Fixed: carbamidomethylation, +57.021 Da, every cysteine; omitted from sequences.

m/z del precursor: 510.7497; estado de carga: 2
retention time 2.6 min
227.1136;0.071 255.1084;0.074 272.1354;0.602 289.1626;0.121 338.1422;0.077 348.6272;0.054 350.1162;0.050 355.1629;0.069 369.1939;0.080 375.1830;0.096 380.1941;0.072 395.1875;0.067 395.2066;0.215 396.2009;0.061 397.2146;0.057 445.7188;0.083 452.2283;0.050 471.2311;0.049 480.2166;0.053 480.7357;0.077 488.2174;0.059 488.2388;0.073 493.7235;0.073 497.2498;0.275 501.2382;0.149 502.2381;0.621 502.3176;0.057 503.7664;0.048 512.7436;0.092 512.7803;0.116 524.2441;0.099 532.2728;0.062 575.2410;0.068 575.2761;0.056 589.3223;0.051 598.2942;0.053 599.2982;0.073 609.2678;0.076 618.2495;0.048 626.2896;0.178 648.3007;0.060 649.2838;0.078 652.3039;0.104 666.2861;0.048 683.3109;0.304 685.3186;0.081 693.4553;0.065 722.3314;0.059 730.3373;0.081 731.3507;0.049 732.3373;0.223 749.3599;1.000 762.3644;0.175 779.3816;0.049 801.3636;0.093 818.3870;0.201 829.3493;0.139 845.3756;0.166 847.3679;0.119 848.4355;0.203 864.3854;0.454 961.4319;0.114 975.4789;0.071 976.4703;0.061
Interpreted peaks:
* 395.2066 = y3 +GYR
* 524.2441 = y4 +E
* 652.3039 = y5 +Q
* 749.3599 = y6 +P
* 375.1830 = y6++
* 864.3854 = y7 +D
* 272.1354 = b2 +RD
* 369.1939 = b3 +P
* 497.2498 = b4 +Q
* 626.2896 = b5 +E
* 683.3109 = b6 +G
* 731.3507 = y6-H2O
* 732.3373 = y6-NH3
* 847.3679 = y7-NH3
* 255.1084 = b2-NH3
* 480.2166 = b4-NH3
* 609.2678 = b5-NH3
* 666.2861 = b6-NH3
* 829.3493 = b7-NH3
* 598.2942 = a5
* 502.2381 = parent-NH3++
* 355.1629 = PQE internal
Call: RDPQEGYR
ID confidence: almost certain
Could also be: none
PTMs: none
Elemental formula: C42H65N15O15
Calculated mass: 1019.4785 Da
Mass error: +6.3 ppm
Bond coverage: 6 of 7
Precursor neutral mass: 1019.485 Da

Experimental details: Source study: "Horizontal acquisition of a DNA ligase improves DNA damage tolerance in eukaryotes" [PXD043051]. Sample organism: Adineta vaga. Sample details: material: whole animal soluble protein extract. The protease here was trypsin. Instrument for these spectra: timsTOF Pro.